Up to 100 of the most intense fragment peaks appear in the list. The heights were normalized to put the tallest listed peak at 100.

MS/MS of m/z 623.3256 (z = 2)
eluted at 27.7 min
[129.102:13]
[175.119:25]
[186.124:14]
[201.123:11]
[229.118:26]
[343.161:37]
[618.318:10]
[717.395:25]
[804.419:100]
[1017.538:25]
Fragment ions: 175.119 y1 +R, 618.318 y5, 717.395 y6 +V, 804.419 y7 +S, 1017.538 y9 +NV, 229.118 b2 +VE, 343.161 b3 +N, 201.123 a2
ID: VENVSVEDAKR
Probability correct: 99%
Theoretical neutral mass: 1244.6361 Da
Precursor mass error: +0.5 ppm
Matched intensity: 91%
Measured neutral mass: 1244.637 Da
Residues whose order the peaks leave open: V1-E2, E7-K10

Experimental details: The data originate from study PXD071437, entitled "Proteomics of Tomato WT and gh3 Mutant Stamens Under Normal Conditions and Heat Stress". The sample is from Solanum lycopersicum. Experimental condition: strain: Micro-Tom; material: stamens from 10 mm floral buds. Proteins were cut into peptides with trypsin. The spectra were recorded on Q Exactive.